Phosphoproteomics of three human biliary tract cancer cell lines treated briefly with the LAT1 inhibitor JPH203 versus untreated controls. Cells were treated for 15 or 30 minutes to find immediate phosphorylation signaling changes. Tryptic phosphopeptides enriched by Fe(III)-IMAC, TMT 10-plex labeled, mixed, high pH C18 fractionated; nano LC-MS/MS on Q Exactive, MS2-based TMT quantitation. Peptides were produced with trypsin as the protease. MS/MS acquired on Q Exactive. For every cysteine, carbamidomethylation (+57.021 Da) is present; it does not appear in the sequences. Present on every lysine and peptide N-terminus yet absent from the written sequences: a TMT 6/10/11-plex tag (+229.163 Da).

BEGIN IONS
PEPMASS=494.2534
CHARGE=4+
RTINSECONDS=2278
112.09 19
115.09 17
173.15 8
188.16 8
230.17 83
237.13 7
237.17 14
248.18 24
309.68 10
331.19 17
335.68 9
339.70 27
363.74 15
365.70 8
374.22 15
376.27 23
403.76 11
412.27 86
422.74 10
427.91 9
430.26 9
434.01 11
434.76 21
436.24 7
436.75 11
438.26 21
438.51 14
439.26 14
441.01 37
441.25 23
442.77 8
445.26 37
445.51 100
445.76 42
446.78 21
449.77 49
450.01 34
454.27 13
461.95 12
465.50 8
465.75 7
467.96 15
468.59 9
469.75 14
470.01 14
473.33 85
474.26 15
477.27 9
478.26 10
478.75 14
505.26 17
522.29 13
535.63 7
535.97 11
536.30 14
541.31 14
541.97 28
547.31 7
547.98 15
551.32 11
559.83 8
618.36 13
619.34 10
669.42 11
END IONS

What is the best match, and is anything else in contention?
SGMRS[+79.9663]RS[+79.9663]PPRPK, 98%

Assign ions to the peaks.
  412.27 y5++
  473.33 y2
  230.17 intact tag
  376.27 y1
  446.78 y6-H3PO4++
  112.09 immonium R-NH3
  505.26 b3
  331.19 b4++
  374.22 b2
  363.74 y4++
  237.17 y2++
  403.76 y5-NH3++
  477.27 a3
  365.70 b5-H3PO4++

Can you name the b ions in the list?
b2, b3 and b4.

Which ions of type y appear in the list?
y1, y2, y4 and y5.

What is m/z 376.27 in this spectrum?
The peak at m/z 376.27 is assigned to y1, which represents the last residue (K), charge 1+.

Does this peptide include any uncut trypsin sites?
2 left uncut: after R4 and R6.